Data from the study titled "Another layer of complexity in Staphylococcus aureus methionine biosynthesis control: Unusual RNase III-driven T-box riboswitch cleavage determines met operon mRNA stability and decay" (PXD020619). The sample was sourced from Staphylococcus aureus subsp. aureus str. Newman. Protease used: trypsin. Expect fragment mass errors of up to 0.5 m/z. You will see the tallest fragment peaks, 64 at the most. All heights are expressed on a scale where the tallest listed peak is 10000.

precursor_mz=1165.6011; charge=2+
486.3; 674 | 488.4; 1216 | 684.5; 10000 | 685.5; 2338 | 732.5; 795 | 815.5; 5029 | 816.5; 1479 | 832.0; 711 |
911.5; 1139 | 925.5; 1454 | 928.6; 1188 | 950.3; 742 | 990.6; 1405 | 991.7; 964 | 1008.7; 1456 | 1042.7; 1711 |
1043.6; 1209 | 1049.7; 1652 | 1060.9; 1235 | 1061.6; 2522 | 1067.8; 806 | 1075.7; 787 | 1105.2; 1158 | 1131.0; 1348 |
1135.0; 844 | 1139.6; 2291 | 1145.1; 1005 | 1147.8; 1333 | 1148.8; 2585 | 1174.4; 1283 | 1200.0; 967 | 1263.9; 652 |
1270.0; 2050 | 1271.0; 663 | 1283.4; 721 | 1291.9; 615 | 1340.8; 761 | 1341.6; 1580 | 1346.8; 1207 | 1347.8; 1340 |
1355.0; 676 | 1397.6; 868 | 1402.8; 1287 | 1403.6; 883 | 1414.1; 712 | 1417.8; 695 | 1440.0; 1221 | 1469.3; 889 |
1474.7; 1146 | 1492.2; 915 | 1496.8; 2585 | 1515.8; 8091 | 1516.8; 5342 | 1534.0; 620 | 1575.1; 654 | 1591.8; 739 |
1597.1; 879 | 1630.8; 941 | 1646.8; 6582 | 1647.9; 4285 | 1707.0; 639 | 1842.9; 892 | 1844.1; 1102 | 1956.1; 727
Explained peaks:
486.3: b4
488.4: y4
684.5: y6
685.5: y6 isotope
732.5: b6
815.5: y7
816.5: y7 isotope
911.5: y8-NH3
928.6: y8
990.6: b8
991.7: b8 isotope
1042.7: y9
1061.6: b9
1139.6: y10-NH3
1270.0: y11
1271.0: y11 isotope
1340.8: y12
1402.8: b12
1515.8: b13
1516.8: b13 isotope
1646.8: b14
1647.9: b14 isotope
1842.9: b16
Best hit: [Carbamidomethyl]-DALEVFEEAINNIMPVLEVK (prob. 75%)
Measured neutral mass: 2329.188 Da